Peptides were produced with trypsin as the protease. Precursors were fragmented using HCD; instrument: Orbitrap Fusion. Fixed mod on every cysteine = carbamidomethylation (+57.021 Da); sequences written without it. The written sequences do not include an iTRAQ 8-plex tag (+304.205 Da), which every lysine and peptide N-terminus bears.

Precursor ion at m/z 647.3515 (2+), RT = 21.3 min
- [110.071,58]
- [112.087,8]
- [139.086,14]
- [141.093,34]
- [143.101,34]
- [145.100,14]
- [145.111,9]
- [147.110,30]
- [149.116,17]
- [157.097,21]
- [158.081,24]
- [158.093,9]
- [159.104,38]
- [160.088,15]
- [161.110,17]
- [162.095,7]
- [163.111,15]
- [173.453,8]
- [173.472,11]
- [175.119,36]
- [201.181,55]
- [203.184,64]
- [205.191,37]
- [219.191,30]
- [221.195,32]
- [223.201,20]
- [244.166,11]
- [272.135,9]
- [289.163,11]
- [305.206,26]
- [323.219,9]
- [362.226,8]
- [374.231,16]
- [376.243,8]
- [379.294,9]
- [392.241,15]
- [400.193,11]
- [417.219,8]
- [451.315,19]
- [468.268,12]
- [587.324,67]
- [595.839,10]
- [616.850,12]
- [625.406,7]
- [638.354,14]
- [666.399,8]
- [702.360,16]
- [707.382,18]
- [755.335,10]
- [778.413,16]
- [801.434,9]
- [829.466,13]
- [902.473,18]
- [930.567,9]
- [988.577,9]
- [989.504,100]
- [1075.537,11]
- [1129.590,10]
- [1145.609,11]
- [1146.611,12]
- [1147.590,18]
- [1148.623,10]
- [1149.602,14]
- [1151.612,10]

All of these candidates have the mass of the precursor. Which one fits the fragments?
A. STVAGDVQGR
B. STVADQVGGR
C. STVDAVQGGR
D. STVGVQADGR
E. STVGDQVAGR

C fits best.

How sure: secure, 99%
Fragment ions:
  112.087 immonium R-NH3
  158.093 y1-NH3
  175.119 y1
  272.135 y3-NH3
  289.163 y3
  392.241 b1
  400.193 y4-NH3
  417.219 y4
  587.324 y6
  638.354 parent-H2O^2
  702.360 y7
  707.382 b4
  778.413 b5
  801.434 y8
  902.473 y9